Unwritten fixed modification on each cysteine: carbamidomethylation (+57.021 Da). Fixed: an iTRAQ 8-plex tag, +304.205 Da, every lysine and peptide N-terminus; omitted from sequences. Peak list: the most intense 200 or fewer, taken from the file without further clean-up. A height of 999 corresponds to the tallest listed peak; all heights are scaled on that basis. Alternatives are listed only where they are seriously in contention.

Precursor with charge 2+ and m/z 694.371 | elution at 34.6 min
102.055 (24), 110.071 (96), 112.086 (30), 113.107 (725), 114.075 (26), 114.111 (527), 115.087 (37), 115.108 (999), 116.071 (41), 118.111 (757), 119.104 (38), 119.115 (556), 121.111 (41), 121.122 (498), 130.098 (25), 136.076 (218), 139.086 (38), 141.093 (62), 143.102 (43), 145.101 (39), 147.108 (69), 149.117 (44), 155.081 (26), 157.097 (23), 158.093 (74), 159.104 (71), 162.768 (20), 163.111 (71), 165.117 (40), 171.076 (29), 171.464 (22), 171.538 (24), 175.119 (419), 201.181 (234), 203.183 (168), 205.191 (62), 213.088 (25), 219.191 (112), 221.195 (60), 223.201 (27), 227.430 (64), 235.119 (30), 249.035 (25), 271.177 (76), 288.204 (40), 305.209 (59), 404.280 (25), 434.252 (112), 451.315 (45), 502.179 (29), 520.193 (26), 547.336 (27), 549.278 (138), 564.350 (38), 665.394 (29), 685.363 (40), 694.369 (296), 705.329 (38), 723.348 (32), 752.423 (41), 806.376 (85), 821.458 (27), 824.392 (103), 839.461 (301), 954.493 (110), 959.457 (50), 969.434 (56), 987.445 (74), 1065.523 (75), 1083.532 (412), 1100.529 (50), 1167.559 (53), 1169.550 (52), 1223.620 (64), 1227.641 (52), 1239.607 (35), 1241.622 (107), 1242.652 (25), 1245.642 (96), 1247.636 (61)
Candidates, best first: {"EDSSTYLLR": "99%"}
Mods: only the fixed ones; Calculated monoisotopic mass: 1386.7298 Da; Share of listed intensity explained: 70%; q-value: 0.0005
Peak identities:
- imm(E), 102.055
- imm(R-17), 112.086
- tag reporter, 113.107
- tag reporter, 114.111
- tag reporter, 115.108
- tag reporter, 118.111
- tag reporter, 119.104
- tag reporter, 119.115
- tag reporter, 121.111
- tag reporter, 121.122
- imm(Y), 136.076
- y(1)-17, 158.093
- y(1), 175.119
- y(2)-17, 271.177
- y(2), 288.204
- b(1), 434.252
- b(2), 549.278
- y(4), 564.350
- y(5), 665.394
- p-18^2, 685.363
- p^2, 694.369
- b(4)-18, 705.329
- b(4), 723.348
- y(6), 752.423
- b(5)-18, 806.376
- y(7)-18, 821.458
- b(5), 824.392
- y(7), 839.461
- y(8), 954.493
- a(6), 959.457
- b(6)-18, 969.434
- b(6), 987.445
- b(7), 1100.529

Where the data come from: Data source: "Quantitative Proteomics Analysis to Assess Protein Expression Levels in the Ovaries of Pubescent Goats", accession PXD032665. Source species: Capra hircus. Sample conditions: strain: Anhui white goat; material: ovary; itraq mix: prepubertal and pubertal ovaries. Digested with trypsin. Acquisition was done on Q Exactive HF.